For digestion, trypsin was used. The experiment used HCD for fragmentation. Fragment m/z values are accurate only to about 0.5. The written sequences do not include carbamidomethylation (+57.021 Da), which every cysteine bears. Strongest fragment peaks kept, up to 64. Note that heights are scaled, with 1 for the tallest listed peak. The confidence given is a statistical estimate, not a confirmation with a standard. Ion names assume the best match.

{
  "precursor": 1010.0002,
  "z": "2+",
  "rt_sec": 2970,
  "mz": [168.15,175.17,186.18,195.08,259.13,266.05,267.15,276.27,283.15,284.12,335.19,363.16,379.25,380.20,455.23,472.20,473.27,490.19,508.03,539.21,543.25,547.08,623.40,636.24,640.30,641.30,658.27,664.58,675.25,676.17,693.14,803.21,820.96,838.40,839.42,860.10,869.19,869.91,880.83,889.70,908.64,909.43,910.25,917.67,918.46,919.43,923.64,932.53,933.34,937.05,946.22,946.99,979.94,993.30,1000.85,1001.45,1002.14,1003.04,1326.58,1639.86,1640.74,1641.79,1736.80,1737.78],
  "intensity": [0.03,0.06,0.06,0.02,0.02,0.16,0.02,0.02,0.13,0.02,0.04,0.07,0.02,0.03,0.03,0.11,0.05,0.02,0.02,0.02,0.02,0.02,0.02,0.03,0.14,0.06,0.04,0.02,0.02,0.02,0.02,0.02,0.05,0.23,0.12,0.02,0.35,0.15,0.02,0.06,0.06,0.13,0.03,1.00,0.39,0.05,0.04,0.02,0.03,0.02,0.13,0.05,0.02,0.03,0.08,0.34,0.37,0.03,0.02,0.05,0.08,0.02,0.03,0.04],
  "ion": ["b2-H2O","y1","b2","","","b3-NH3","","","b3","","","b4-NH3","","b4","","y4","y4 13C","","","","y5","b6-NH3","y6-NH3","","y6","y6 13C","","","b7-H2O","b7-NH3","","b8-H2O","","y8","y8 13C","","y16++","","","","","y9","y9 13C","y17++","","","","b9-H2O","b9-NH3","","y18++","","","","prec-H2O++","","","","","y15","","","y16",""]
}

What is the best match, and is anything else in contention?
QGPPPSEKECAPTPAPVTR
Conf.: firm, 99%

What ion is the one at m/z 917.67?
That's y17++ at m/z 917.67, in other words the last 17 residues (PPPSEKECAPTPAPVTR), charge 2+.